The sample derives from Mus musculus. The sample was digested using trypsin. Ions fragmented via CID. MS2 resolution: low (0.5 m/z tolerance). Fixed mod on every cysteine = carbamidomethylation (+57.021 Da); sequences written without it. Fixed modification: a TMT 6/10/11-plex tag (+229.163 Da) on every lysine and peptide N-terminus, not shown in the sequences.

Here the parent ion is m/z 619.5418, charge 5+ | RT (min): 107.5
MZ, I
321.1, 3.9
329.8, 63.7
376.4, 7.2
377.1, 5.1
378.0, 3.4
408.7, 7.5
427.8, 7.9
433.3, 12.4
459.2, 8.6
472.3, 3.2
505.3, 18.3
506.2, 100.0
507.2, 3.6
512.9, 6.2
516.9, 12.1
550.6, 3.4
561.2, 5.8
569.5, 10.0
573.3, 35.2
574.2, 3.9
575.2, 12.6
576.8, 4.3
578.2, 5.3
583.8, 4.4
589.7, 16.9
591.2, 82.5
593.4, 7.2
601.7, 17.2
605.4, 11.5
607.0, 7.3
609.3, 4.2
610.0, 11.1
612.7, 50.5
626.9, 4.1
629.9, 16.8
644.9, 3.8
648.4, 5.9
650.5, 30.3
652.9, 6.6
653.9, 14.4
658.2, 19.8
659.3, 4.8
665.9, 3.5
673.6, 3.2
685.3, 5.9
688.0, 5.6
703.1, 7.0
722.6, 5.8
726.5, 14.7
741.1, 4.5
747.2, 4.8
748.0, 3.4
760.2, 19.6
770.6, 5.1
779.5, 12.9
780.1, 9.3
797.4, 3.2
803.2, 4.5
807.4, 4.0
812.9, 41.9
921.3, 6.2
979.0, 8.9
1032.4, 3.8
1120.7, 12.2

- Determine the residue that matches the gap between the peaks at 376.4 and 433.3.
  The step is 56.9; glycine (G) has residue mass 57.0 and matches it.

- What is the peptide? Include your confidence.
  IDMNLTDLLGELQRDPWPVPQGK
How sure: 99%

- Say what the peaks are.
  329.8 [y4++] | 376.4 [y1] | 433.3 [y2] | 459.2 [b6++] | 516.9 [b7++] | 569.5 [y8++] | 573.3 [b8++] | 612.7 [y14+++] | 629.9 [b9++] | 650.5 [y15+++] | 658.2 [y4] | 659.3 [y4 M+1] | 685.3 [b4-H2O] | 726.5 [y17+++] | 760.2 [y11-H2O++ or y18+++] | 779.5 [b12++] | 979.0 [b15++] | 1032.4 [b7] | 1120.7 [b17++ or y8-NH3]

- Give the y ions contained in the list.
  y1, y2, y4, y8, y14, y15 and y17.

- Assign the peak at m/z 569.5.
  At m/z 569.5: y8++, corresponding to the last 8 residues (PWPVPQGK), charge 2+.